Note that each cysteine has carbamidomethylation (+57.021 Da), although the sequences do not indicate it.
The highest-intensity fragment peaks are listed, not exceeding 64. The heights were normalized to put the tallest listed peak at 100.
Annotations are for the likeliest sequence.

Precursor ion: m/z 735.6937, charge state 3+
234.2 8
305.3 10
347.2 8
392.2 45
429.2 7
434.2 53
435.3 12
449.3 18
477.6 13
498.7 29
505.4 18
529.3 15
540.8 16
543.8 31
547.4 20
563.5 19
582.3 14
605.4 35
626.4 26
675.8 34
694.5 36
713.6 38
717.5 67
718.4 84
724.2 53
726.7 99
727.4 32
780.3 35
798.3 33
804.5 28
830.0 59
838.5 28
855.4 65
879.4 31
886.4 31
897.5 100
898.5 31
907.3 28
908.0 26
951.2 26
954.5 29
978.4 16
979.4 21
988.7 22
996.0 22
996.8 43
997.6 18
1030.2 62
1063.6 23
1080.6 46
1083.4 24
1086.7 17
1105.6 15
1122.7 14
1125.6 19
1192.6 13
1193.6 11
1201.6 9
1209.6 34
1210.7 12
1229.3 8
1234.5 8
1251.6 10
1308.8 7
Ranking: no peptide assigned
Observed mass: 2204.059 Da

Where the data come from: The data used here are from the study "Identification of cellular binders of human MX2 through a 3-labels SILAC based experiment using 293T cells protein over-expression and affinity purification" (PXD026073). This sample is of Homo sapiens origin. Experimental condition: strain: 293T; material: cell lysate; extract: streptavidin affinity purification. The protease used was trypsin. Acquisition instrument: LTQ Orbitrap Velos. Fragment masses are of low resolution, good to about 0.5 m/z.